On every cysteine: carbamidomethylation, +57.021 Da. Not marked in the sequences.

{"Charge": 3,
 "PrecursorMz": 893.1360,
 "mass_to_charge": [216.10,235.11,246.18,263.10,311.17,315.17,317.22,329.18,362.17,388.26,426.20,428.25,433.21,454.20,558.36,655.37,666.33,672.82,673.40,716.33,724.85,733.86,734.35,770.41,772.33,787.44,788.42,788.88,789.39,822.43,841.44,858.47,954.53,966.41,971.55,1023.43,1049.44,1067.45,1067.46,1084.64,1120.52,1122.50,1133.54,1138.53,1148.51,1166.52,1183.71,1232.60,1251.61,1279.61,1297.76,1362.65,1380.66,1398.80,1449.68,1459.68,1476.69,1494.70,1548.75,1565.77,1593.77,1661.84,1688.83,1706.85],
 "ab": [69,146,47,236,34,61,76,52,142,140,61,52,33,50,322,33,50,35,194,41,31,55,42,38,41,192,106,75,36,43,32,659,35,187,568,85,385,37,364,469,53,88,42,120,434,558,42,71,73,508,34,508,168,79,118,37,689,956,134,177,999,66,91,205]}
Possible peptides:
- DFVASHDGHTVITNVLIANN(deam)GIAAVK, 98%
PTMs: deamidation on N20; Chemical formula: C118H189N33O38; Cleavages seen: 18 of 25; Protein match: Biotin carboxylase (SMACR_09567, A0A8S8ZG96); Observed mass: 2676.386 Da; Residues the ladder does not order: D1-F2, S5-D7, G8-H9, N19-N20, G21-I22, V25-K26
Peak labels:
216.10 int(TN)
235.11 a2
246.18 y2
263.10 b2
311.17 int(ITN-H2O)
315.17 int(TNV)
317.22 y3
329.18 int(ITN)
362.17 b3
388.26 y4
428.25 int(VITN)
433.21 b4
558.36 y6
770.41 y8-NH3
772.33 b7
787.44 y8
788.88 b15-NH3++
841.44 y9-NH3
858.47 y9
954.53 y10-NH3
966.41 b9
971.55 y10
1049.44 b10-H2O
1067.46 b10
1084.64 y11
1138.53 a11
1148.51 b11-H2O
1166.52 b11
1183.71 y12
1251.61 a12
1279.61 b12
1297.76 y13
1362.65 b13-H2O
1380.66 b13
1398.80 y14
1476.69 b14-H2O
1494.70 b14
1565.77 a15
1593.77 b15
1688.83 b16-H2O
1706.85 b16

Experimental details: Source organism: Sordaria macrospora. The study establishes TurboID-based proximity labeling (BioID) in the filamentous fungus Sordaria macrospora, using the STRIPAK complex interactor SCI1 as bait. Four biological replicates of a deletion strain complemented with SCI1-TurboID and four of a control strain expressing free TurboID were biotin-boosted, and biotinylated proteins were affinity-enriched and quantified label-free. The sample: material: mycelium; medium: Sordaria Westergaard's medium with 50 nM biotin and 40 mg/L arginine; time: 4 days growth; treatment: biotin boost 10 µM, 30 min; extract: biotin affinity purification (Strep-Tactin). Enzyme used for proteolysis: trypsin. Instrument for these spectra: Q Exactive HF. Charge deconvolution was applied to those fragments whose charge was readable.